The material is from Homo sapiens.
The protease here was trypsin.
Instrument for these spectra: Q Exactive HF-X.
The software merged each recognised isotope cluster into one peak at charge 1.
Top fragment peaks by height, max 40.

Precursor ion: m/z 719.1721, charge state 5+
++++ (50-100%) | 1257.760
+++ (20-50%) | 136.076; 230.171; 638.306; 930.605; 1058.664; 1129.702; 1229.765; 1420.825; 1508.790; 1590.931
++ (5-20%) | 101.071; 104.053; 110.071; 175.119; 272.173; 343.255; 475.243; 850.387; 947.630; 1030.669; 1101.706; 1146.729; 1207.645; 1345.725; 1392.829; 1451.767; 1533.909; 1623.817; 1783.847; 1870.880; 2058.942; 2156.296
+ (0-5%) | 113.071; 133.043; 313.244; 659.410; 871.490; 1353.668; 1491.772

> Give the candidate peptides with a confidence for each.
{"[TMT6plex]-LTEK[TMT6plex]QAQYLGMSC[Carbamidomethyl]DGPFK[TMT6plex]PDHYRY": "99%"}

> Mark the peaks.
101.07 (imm Q); 104.05 (imm M); 110.07 (imm H); 133.04 (imm C(cam)); 136.08 (imm Y); 230.17 (intact tag); 343.26 (b1); 638.31 (y4); 659.41 (internal-GPFK[TMT6plex]); 850.39 (y6); 930.61 (b4); 1030.67 (a5); 1058.66 (b5); 1101.71 (a6); 1129.70 (b6); 1207.65 (y7); 1229.77 (a7); 1257.76 (b7); 1392.83 (a8); 1420.83 (b8); 1451.77 (y9); 1491.77 (y10-NH3); 1508.79 (y10); 1533.91 (b9); 1590.93 (b10); 1623.82 (y11); 1783.85 (y12); 1870.88 (y13); 2058.94 (y15)

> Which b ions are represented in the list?
b1, b4, b5, b6, b7, b8, b9 and b10.

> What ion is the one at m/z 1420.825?
m/z 1420.825 is due to b8, that is, the first 8 residues (LTEKQAQY), charge 1+.